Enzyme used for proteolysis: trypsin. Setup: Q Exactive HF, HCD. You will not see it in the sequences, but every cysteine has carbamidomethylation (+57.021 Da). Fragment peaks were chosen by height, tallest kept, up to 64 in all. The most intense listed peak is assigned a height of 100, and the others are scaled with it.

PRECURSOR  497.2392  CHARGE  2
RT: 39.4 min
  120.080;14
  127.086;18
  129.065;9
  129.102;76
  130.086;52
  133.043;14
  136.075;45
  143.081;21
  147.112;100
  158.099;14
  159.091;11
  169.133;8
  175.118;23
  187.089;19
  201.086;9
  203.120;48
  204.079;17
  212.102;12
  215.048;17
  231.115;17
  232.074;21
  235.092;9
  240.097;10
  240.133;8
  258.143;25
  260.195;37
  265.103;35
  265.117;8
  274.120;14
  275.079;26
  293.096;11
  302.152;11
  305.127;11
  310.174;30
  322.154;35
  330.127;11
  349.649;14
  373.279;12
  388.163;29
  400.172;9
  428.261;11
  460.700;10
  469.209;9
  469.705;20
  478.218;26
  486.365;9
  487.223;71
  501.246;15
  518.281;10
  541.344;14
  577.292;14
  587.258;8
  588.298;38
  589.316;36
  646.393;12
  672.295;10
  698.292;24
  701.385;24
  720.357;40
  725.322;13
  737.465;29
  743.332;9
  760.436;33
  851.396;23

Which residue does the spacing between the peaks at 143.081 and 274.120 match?
gap=131.039; residue=methionine (M); residue mass=131.040

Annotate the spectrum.
147.112 is y1 +K; 260.195 is y2 +L; 518.281 is y4 +EE; 589.316 is y5 +A; 720.357 is y6 +M; 851.396 is y7 +M; 143.081 is b2 +AA; 274.120 is b3 +M; 129.102 is y1-H2O; 130.086 is y1-NH3; 330.127 is AEE internal

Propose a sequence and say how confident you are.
{"AAMMAEELK": "99%"}